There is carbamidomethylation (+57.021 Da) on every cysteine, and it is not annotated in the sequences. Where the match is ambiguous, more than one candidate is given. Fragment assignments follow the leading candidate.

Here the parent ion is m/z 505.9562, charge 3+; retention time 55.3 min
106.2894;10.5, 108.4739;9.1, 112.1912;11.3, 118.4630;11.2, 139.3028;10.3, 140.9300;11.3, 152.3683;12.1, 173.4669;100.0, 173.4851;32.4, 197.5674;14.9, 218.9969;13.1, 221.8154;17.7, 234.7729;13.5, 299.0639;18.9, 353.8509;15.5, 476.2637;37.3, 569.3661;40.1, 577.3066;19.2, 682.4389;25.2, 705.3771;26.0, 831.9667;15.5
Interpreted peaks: b5 = 569.37, y4 = 476.26, y6 = 705.38, b6 = 682.44, y5 = 577.31
Top hit: KVVLEIEQTFGPR (90%)
Elemental formula: C69H114N18O20
Theoretical neutral mass: 1514.8457 Da
Intensity explained: 32%
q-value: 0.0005
Source protein: Serpine1 like protein (oga1, B6K6P6)
Organism: Schizosaccharomyces japonicus
Order taken from the database: K1-E5, F10-R13

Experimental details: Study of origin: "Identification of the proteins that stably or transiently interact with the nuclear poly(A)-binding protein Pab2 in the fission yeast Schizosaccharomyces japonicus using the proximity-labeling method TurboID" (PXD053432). The sample was sourced from Schizosaccharomyces japonicus. Sample details: material: vegetative cells; genotype: Pab2-TurboID fusion; treatment: bait: Pab2-TurboID proximity labeling; extract: streptavidin enrichment of biotinylated proteins. Cleaved with trypsin. Instrument and fragmentation method: Orbitrap Fusion, HCD.